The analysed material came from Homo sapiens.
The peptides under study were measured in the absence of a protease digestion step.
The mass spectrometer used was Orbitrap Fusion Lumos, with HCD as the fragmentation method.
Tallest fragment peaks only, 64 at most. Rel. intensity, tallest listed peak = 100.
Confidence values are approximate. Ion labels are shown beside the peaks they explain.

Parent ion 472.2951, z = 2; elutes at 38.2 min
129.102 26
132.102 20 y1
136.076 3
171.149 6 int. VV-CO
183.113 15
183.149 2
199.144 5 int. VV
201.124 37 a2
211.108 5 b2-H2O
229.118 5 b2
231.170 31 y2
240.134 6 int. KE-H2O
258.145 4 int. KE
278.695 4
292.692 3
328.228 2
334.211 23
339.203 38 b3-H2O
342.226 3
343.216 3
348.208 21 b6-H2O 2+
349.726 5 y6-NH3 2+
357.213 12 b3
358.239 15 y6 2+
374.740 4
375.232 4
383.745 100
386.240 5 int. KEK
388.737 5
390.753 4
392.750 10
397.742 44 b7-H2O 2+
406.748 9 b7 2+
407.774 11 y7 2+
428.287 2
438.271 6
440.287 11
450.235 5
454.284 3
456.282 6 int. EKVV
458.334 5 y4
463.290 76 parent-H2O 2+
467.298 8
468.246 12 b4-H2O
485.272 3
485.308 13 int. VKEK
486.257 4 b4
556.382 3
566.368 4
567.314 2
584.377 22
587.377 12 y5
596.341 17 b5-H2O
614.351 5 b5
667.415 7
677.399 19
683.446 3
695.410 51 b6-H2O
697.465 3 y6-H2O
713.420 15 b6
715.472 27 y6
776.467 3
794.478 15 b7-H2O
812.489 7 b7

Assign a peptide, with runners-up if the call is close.
EVKEKVVL, 0.99